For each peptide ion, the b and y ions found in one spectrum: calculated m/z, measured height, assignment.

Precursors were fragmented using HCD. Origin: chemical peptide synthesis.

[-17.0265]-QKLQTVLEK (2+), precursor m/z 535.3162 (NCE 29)
147.113	58	y1
240.134	100	b2
241.142	7	b4++
276.155	35	y2
353.218	60	b3
389.239	47	y3
415.753	5	y7++
479.800	4	y8++
481.277	26	b4
488.308	24	y4
582.325	7	b5
589.356	73	y5
681.393	11	b6
717.414	48	y6
794.477	8	b7
830.498	45	y7
923.520	9	b8

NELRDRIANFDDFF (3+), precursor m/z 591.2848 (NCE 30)
166.086	31	y1
313.155	3	y2
541.789	4	b9++
615.323	3	b10++
628.305	1	b5
672.836	9	b11++
730.350	100	b12++
803.884	22	b13++

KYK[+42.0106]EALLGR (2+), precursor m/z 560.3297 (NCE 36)
175.119	12	y1
232.140	10	y2
292.166	6	b2
345.224	10	y3
414.751	3	y7++
458.309	12	y4
462.271	6	b3
496.282	3	y8++
529.346	38	y5
591.314	2	b4
658.388	55	y6
662.351	3	b5
775.435	4	b6
828.494	97	y7
888.519	2	b7
991.557	100	y8